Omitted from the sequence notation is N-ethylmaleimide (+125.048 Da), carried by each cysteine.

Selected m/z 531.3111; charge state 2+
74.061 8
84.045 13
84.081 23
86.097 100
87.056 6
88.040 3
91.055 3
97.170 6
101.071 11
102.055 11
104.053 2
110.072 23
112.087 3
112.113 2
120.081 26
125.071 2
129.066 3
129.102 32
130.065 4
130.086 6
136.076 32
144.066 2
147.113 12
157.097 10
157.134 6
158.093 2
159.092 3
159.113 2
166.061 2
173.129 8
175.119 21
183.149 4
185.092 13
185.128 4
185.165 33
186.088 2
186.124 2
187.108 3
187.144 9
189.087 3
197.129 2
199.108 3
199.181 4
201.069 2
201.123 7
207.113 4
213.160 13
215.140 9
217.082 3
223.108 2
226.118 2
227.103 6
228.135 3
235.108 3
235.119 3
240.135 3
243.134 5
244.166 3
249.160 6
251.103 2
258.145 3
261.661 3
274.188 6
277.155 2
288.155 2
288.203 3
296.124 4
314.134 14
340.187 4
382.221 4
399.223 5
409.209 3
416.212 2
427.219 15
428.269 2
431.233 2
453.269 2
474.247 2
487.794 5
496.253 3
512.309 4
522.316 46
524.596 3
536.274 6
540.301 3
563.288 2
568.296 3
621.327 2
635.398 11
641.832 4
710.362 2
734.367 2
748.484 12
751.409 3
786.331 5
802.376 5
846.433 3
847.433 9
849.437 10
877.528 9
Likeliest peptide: SPELIPHLR - 99%
Mods: none | Chemical formula: C48H80N14O13 | Mass error: +4.4 ppm | Intensity explained: 44% | Bond coverage: 7 of 8 | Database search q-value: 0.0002 | Organism: Drosophila melanogaster | Observed mass: 1060.608 Da | Residues whose order the peaks leave open: P6-H7
Peak labels:
- imm. E-18, 84.05
- imm. L/I, 86.10
- imm. E, 102.06
- imm. H, 110.07
- imm. R-17, 112.09
- a2, 157.10
- y1-17, 158.09
- y1, 175.12
- b2, 185.09
- y4^2, 261.66
- y2, 288.20
- b3-18, 296.12
- b3, 314.13
- internal PEL, 340.19
- a4, 399.22
- b4-18, 409.21
- b4, 427.22
- internal PELI, 453.27
- y8^2, 487.79
- a5, 512.31
- y4, 522.32
- b5, 540.30
- y5, 635.40
- y6, 748.48
- y7, 877.53

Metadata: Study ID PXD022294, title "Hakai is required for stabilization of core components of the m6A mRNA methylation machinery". The biological source of the sample is Drosophila melanogaster. The digestion used trypsin. Fragmentation by HCD; spectra measured on Q Exactive Plus.